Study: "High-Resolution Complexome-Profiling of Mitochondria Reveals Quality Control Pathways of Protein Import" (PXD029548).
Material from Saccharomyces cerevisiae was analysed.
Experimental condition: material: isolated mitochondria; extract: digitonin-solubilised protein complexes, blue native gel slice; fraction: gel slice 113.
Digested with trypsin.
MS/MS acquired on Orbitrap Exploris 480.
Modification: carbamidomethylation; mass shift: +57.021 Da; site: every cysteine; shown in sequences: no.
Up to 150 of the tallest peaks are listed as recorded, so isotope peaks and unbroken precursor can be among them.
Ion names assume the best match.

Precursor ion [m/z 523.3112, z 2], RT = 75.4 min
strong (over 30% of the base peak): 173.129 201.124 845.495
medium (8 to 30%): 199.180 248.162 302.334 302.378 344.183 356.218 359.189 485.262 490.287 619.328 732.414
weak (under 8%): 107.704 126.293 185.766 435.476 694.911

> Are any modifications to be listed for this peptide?
None to report.

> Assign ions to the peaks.
y2 = 248.162, y4 = 490.287, y5 = 619.328, y6 = 732.414, y7 = 845.495, b2 = 201.124, y3-H2O = 359.189, a2 = 173.129, LET internal = 344.183, LLE internal = 356.218, LELE internal = 485.262

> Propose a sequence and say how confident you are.
TVLLELETK (0.99)

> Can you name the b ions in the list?
b2.

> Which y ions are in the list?
y2, y4, y5, y6 and y7.

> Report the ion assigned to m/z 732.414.
The ion at m/z 732.414 is y6, corresponding to the last 6 residues (LELETK), charge 1+.

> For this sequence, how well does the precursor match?
The theoretical m/z is 523.3106, which gives an error of +1.1 ppm.